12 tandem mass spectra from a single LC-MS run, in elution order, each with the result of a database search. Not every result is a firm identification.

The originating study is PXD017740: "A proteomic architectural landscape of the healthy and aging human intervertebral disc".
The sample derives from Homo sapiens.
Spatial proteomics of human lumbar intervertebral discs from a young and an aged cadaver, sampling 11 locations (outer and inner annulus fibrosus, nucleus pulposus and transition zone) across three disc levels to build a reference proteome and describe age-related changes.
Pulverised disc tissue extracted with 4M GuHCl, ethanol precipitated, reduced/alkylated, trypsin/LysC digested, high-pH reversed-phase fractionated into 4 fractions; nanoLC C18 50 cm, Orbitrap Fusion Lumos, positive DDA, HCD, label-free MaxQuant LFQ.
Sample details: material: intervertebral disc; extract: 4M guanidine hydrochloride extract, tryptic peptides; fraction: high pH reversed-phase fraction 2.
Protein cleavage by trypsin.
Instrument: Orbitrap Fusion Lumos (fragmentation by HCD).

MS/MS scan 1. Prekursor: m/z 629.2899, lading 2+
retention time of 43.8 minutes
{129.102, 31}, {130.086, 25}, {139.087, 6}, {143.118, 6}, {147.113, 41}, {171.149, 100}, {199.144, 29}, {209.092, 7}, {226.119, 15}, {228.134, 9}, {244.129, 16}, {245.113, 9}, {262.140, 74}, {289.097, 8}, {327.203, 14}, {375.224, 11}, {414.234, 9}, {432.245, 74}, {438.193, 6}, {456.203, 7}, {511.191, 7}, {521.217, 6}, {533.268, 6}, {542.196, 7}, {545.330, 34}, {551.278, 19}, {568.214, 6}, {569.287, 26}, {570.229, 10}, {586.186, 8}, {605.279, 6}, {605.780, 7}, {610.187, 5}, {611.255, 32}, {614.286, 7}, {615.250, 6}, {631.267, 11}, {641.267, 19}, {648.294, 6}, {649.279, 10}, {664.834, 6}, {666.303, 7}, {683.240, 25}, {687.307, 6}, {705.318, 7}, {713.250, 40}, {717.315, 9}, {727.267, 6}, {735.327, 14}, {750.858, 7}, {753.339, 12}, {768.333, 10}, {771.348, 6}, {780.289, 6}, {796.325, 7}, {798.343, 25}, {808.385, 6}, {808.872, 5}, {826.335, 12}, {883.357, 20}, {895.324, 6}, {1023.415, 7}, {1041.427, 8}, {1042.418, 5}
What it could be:
- VVQC(cam)SDLGLDK with an aluminium ion in place of three protons (+23.958 Da); the site is not settled - 90%
Precursor neutral mass: 1256.565 Da
Labelled peaks: 129.10 y1-H2O, 130.09 y1-NH3, 147.11 y1, 171.15 a2, 199.14 b2, 228.13 int VQ, 244.13 y2-H2O, 245.11 y2-NH3, 262.14 y2, 289.10 int QC(cam), 327.20 b3, 375.22 y3, 414.23 y4-H2O, 432.25 y4, 521.22 y9-H2O++, 545.33 y5, 666.30 y6-H2O, 713.25 b6, 753.34 y7-H2O, 771.35 y7, 798.34 a7, 826.34 b7, 883.36 b8, 1041.43 y9-H2O, 1042.42 y9-NH3

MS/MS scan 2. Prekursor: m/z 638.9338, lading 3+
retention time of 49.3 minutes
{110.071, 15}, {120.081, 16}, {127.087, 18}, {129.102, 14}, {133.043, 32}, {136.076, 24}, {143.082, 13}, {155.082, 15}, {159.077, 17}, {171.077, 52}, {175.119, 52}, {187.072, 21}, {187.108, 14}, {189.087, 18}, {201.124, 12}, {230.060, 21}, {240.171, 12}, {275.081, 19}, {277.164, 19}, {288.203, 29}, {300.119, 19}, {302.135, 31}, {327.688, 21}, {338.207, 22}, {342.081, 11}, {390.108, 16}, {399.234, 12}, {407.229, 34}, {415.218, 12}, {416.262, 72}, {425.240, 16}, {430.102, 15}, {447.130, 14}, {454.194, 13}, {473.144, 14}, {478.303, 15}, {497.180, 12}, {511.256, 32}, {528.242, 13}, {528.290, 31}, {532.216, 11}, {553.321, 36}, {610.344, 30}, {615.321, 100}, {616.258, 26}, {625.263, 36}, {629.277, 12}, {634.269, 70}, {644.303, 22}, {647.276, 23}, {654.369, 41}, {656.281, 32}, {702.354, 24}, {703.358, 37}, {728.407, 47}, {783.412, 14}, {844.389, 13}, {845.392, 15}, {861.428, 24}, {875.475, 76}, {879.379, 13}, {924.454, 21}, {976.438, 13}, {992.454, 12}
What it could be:
- C(cam)NDTIPEDYETHQLR, carrying an aluminium ion in place of three protons (+23.958 Da) at an undetermined site - 90%
Precursor neutral mass: 1913.780 Da
Labelled peaks: 110.07 Imm-H, 133.04 a1, 136.08 Imm-Y, 175.12 y1, 275.08 b2, 277.16 y4++, 288.20 y2, 327.69 y5++, 390.11 b3, 399.23 y3-NH3, 416.26 y3, 473.14 b4-H2O, 553.32 y4, 647.28 y10-H2O++, 654.37 y5, 656.28 y10++, 783.41 y6

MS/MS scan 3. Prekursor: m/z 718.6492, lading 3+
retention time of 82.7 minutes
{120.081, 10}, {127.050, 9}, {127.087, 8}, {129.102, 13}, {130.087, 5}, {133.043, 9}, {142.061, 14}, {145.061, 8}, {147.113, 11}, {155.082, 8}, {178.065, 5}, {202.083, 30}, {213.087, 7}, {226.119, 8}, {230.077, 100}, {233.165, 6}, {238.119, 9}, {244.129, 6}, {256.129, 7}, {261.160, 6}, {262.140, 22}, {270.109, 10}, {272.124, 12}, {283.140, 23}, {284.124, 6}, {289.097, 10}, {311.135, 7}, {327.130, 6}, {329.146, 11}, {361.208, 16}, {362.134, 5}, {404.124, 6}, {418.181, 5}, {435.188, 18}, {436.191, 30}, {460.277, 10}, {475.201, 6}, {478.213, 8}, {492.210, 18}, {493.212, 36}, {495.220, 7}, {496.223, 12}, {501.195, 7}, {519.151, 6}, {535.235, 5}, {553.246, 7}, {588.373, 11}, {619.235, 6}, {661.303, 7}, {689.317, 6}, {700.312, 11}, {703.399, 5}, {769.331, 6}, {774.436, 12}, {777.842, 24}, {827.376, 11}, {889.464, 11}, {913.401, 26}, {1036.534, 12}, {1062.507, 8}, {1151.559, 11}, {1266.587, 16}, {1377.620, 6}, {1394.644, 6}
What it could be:
- (cam)-DGVGDVC(cam)QDDFDADKVVDK - 70%
Precursor neutral mass: 2152.926 Da
Labelled peaks: 120.08 Imm-F, 129.10 y1-H2O, 130.09 y1-NH3, 133.04 Imm-C(cam), 145.06 a1, 147.11 y1, 202.08 a2, 230.08 b2, 244.13 y2-H2O, 262.14 y2, 272.12 int VGD, 289.10 int C(cam)Q, 311.14 b3-H2O, 329.15 b3, 361.21 y3, 404.12 int C(cam)QD, 460.28 y4, 501.20 b5, 519.15 int C(cam)QDD, 588.37 y5, 661.30 y18+++, 689.32 y12-NH3++, 703.40 y6, 769.33 y13-NH3++, 774.44 y7, 777.84 y13++, 827.38 y14++, 889.46 y8, 913.40 y16++, 1036.53 y9, 1151.56 y10, 1266.59 y11, 1377.62 y12-NH3, 1394.64 y12

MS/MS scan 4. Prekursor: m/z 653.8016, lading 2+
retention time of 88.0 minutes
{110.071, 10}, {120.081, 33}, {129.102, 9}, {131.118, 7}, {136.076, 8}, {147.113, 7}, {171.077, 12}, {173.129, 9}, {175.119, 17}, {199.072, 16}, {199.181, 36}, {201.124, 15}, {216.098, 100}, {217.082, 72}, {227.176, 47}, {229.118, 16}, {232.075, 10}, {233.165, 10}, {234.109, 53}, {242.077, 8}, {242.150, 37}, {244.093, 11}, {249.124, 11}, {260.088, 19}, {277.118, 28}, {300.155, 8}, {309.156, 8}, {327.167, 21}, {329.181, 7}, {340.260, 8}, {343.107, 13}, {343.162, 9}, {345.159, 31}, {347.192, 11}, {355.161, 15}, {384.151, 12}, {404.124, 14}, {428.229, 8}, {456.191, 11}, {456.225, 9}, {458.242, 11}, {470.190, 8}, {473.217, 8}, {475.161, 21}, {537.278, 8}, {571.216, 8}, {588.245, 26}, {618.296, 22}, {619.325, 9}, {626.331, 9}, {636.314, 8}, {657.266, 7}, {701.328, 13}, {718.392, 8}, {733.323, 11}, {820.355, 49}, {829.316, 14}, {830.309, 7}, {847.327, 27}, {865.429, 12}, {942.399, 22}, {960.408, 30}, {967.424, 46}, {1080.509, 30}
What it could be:
- GDSIDQC(cam)ALIQS - 90%
PTMs: carbamidomethylation on C7
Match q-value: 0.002
Precursor neutral mass: 1305.589 Da
Labelled peaks: 216.10 y2-H2O, 217.08 y2-NH3, 234.11 y2, 242.08 b3-H2O, 260.09 b3, 329.18 y3-H2O, 345.16 int C(cam)AL, 347.19 y3, 355.16 b4-H2O, 404.12 int DQC(cam), 458.24 int C(cam)ALI, 470.19 b5-H2O, 473.22 int QC(cam)AL, 475.16 int DQC(cam)A, 829.32 b8-H2O, 847.33 b8, 942.40 b9-H2O, 960.41 b9

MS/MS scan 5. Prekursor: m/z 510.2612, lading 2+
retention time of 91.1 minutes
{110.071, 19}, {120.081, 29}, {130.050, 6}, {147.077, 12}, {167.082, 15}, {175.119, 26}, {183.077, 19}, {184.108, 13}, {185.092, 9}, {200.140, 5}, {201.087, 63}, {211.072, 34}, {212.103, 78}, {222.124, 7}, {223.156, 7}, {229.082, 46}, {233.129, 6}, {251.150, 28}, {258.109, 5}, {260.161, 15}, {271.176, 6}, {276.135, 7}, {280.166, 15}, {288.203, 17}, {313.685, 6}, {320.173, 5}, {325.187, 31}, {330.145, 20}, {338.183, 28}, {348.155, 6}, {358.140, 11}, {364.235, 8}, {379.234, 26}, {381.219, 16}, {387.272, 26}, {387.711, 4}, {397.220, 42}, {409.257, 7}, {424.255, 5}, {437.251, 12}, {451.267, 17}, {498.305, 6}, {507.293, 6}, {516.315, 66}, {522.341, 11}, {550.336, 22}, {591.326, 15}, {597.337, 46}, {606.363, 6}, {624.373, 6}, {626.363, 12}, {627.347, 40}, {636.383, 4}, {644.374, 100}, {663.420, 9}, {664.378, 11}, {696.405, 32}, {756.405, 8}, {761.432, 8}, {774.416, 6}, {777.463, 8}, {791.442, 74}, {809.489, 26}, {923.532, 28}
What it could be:
- (+26)-DSFQEVLR - 85%
PTMs: an acetaldehyde adduct on the N-terminus
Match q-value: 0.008
Precursor neutral mass: 1018.508 Da
Labelled peaks: 120.08 Imm-F, 175.12 y1, 201.09 a2, 211.07 b2-H2O, 229.08 b2, 258.11 int QE, 271.18 y2-NH3, 276.14 int FQ, 288.20 y2, 313.69 y5-H2O++, 348.16 a3, 358.14 b3-H2O, 387.27 y3, 387.71 y6-NH3++, 498.31 y4-H2O, 516.32 y4, 626.36 y5-H2O, 627.35 y5-NH3, 644.37 y5, 774.42 y6-NH3, 791.44 y6

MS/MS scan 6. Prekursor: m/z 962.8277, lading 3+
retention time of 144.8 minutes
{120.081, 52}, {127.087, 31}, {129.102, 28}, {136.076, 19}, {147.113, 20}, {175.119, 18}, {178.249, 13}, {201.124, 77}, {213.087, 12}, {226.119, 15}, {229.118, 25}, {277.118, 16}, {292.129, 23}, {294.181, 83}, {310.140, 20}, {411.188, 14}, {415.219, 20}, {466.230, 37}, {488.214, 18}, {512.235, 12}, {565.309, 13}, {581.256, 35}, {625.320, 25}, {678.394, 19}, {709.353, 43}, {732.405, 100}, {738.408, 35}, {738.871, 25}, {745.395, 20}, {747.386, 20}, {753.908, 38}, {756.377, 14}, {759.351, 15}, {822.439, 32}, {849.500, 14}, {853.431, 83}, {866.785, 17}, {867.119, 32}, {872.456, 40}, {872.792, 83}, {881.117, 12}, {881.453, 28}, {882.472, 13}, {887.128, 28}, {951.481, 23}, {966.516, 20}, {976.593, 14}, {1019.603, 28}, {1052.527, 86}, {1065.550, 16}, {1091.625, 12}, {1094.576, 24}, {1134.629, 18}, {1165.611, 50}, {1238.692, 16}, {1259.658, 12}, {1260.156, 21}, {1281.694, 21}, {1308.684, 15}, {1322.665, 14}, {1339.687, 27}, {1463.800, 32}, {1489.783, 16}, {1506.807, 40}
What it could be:
- DLPPDTTLLDLQNNK(carb)ITEIKDGDFK - 75%
Precursor neutral mass: 2885.461 Da
Labelled peaks: 120.08 Imm-F, 129.10 y1-H2O, 147.11 y1, 201.12 a2, 229.12 b2, 294.18 y2, 310.14 int PPD, 411.19 int PPDT, 466.23 y4, 512.24 int PPDTT, 581.26 y5, 625.32 int PPDTTL, 709.35 y6, 822.44 y7, 853.43 b8, 951.48 y8, 966.52 b9, 1052.53 y9, 1065.55 y18-NH3++, 1165.61 y10

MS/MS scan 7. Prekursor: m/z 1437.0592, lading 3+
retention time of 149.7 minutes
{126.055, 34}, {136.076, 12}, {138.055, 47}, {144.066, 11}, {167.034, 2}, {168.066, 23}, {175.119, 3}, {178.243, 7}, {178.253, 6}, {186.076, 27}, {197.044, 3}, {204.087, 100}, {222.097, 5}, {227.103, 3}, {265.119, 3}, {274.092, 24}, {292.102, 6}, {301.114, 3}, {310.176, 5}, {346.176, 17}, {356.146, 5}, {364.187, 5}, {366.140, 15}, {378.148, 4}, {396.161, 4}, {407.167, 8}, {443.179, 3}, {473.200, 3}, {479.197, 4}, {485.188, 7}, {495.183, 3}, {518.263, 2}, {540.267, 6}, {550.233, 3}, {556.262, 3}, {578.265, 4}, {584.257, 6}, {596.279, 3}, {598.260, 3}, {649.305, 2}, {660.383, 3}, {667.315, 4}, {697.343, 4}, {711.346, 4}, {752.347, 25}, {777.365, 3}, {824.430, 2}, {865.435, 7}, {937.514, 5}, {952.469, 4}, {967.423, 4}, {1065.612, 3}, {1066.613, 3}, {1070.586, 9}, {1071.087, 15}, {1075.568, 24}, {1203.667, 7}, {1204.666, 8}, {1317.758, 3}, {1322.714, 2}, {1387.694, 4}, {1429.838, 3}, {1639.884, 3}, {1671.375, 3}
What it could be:
- VTYMTAQGDPEEEVIGTVM(ox)VPGSQNNLLLKPLLPDTEYK at M+3 - 70%
- VTYMTAQGDP(ox)EEEVIGTVMVPGSQNNLLLKPLLPDTEYK at M+3 - 10%
- VTYMTAQGDPEEEVIGTVMVP(ox)GSQNNLLLKPLLPDTEYK at M+3 - 5%
Precursor neutral mass: 4308.156 Da (M+3 peak)
Labelled peaks for the first candidate: 136.08 Imm-Y, 301.11 int QGD, 310.18 y2, 346.18 b3-H2O, 356.15 int PEE, 364.19 b3, 378.15 int TYM-H2O, 396.16 int TYM, 443.18 int PDTE, 485.19 int PEEE, 540.27 y4, 578.27 b5-H2O, 584.26 int PEEEV, 596.28 b5, 598.26 int PGSQNN, 649.31 b6-H2O, 667.32 b6, 697.34 int PEEEVI, 752.35 y6, 777.37 b7-H2O, 865.44 y7, 967.42 b9, 1070.59 y19++, 1071.09 y19++ 13C, 1075.57 y9, 1203.67 y10, 1204.67 y10 13C, 1429.84 y12

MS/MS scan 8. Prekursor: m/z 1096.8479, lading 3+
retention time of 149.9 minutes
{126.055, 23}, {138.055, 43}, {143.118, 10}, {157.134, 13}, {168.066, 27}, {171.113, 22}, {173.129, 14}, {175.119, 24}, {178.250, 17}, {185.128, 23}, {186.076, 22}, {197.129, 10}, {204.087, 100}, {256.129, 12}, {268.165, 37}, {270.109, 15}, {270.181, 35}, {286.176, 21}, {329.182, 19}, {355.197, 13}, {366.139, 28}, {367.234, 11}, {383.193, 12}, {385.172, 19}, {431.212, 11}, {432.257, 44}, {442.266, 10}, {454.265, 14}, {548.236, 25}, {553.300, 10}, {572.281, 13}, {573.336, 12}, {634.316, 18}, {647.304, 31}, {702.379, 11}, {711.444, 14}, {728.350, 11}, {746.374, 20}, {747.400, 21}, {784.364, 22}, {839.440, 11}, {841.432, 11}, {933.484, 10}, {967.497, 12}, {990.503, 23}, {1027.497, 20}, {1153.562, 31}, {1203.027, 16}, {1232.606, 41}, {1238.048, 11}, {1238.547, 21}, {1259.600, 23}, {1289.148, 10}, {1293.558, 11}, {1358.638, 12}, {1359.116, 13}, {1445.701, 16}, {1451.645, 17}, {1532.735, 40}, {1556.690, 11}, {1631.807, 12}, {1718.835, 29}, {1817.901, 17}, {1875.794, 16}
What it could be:
- LATVGELQAAWRN(deam)GFDQC(cam)DYGWLSDASVR at M+2 - 90%
PTMs: deamidation on N13 and carbamidomethylation on C18
Precursor neutral mass: 3287.522 Da (M+2 peak)
Labelled peaks: 157.13 a2, 175.12 y1, 185.13 b2, 268.17 b3-H2O, 286.18 b3, 329.18 int ATVG, 367.23 b4-H2O, 432.26 y4, 442.27 b5, 553.30 b6-H2O, 634.32 y6, 747.40 y7, 933.48 y8, 990.50 y9, 1153.56 y10, 1238.05 y21++, 1238.55 y21++ 13C, 1293.56 y22-NH3++, 1451.65 y25++, 1556.69 y13, 1875.79 y16

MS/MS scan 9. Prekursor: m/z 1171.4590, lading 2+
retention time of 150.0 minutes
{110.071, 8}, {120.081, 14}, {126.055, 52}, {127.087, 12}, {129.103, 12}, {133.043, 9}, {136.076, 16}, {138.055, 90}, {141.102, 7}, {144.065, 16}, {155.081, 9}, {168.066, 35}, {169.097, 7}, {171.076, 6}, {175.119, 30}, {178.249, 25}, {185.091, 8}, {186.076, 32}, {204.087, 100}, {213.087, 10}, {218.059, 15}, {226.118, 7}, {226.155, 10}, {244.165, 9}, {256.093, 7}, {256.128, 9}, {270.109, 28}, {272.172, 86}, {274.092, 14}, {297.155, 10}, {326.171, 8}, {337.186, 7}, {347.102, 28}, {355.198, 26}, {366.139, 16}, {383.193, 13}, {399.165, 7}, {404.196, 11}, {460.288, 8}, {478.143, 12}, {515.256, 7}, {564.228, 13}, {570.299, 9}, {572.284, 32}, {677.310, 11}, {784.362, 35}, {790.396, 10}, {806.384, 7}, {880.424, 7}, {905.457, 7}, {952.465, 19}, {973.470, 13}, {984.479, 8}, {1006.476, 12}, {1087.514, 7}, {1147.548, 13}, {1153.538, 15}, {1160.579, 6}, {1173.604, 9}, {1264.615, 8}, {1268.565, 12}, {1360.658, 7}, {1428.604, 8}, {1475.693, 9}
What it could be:
- GC(cam)EMIC(cam)YC(cam)N(deam)FSELLC(cam)C(cam)PK - 99%
PTMs: carbamidomethylation on C2, carbamidomethylation on C6, carbamidomethylation on C8, deamidation on N9, carbamidomethylation on C15 and carbamidomethylation on C16
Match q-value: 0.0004
Precursor neutral mass: 2340.903 Da
Labelled peaks: 120.08 Imm-F, 129.10 y1-H2O, 133.04 Imm-C(cam), 136.08 Imm-Y, 218.06 b2, 226.16 y2-H2O, 244.17 y2, 347.10 b3, 404.20 y3, 478.14 b4, 564.23 y4, 677.31 y5, 790.40 y6, 1006.48 y8, 1153.54 y9, 1268.57 y10, 1428.60 y11

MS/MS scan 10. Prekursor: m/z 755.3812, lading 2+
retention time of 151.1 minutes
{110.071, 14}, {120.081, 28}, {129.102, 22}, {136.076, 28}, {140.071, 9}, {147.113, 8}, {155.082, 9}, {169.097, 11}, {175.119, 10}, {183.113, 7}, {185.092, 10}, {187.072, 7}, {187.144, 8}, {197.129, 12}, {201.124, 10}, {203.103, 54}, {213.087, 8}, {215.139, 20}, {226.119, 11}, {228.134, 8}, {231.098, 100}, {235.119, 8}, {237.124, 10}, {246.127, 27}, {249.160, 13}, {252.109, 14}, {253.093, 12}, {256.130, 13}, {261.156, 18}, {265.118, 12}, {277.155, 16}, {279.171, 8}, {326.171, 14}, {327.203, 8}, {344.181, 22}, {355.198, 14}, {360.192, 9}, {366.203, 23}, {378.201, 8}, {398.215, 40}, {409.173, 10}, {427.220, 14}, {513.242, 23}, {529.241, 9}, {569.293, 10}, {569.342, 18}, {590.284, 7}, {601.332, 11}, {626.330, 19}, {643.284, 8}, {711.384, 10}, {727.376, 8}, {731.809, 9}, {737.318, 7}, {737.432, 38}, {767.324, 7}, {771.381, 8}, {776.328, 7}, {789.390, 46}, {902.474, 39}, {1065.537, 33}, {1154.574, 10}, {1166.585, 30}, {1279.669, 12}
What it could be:
- TELTYLYLDHNK - 99%
PTMs: none
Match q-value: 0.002
Precursor neutral mass: 1508.748 Da
Labelled peaks: 110.07 Imm-H, 129.10 y1-H2O, 136.08 Imm-Y, 147.11 y1, 187.14 int LT-CO, 197.13 int LT-H2O, 203.10 a2, 213.09 b2-H2O, 215.14 int LT, 231.10 b2, 237.12 int TY-CO, 249.16 int YL-CO, 252.11 int HN, 253.09 int DH, 261.16 y2, 265.12 int TY, 277.16 int YL, 326.17 b3-H2O, 344.18 b3, 360.19 int LTY-H2O, 378.20 int LTY, 398.22 y3, 427.22 b4-H2O, 513.24 y4, 529.24 int YLDH, 590.28 b5-H2O, 626.33 y5, 771.38 y6-H2O, 789.39 y6, 902.47 y7, 1065.54 y8, 1166.59 y9, 1279.67 y10

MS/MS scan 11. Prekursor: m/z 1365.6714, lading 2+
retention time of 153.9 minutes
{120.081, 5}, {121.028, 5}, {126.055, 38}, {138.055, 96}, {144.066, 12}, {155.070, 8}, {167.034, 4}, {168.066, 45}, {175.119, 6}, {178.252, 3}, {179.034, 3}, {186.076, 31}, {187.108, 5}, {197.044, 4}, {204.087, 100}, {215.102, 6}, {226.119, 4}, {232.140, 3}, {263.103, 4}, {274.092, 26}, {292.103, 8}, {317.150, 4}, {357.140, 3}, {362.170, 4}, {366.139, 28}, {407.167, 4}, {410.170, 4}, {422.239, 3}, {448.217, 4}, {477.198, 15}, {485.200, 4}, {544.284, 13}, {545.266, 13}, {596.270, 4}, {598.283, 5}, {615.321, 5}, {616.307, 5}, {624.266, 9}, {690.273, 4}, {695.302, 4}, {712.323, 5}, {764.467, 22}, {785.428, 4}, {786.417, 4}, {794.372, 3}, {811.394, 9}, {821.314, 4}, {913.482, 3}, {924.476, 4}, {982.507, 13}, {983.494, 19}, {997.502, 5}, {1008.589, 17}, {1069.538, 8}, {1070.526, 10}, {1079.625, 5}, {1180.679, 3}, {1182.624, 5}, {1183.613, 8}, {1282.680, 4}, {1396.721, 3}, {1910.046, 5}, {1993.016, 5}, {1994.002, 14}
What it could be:
- N(deam)GGPAYEMPAFTAELTAPFPPVGAPVK - 45%
- GTASRAAGFPAGQVPGSGM(ox)AALGGC(cam)PRGR - 15%
Precursor neutral mass: 2729.328 Da
Labelled peaks for the first candidate: 120.08 Imm-F, 690.27 b7, 764.47 y8, 821.31 b8, 1008.59 y10, 1079.63 y11, 1180.68 y12, 1910.05 y19

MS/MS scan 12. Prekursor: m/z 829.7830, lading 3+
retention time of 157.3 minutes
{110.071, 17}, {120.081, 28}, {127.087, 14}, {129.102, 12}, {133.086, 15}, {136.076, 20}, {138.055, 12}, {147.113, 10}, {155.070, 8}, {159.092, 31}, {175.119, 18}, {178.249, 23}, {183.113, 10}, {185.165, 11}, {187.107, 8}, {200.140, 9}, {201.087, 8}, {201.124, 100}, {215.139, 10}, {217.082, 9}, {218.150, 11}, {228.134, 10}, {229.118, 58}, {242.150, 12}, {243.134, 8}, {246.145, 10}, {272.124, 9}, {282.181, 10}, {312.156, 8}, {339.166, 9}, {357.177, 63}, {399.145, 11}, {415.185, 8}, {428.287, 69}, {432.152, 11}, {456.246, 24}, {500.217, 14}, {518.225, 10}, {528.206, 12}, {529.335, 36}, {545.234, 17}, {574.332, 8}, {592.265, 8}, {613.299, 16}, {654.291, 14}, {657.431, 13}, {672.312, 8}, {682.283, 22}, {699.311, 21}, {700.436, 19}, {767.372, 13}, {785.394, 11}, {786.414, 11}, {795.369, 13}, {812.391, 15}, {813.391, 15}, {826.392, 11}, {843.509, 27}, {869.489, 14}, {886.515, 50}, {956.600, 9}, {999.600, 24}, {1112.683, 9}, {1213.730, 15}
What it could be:
- DLQVSETAETSLTLLWK(carb)TPLAK - 90%
PTMs: carbamylation on K17
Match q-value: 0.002
Precursor neutral mass: 2486.327 Da
Labelled peaks: 129.10 y1-H2O, 147.11 y1, 159.09 Imm-W, 187.11 int VS, 200.14 y2-H2O, 201.09 int AE, 201.12 a2, 215.14 int LT, 217.08 int SE, 218.15 y2, 228.13 int QV, 229.12 b2, 242.15 int LQ, 282.18 int PLA, 339.17 b3-H2O, 357.18 b3, 428.29 y4, 456.25 b4, 529.34 y5, 700.44 y6, 826.39 b8-H2O, 869.49 y7-NH3, 886.52 y7, 999.60 y8, 1112.68 y9, 1213.73 y10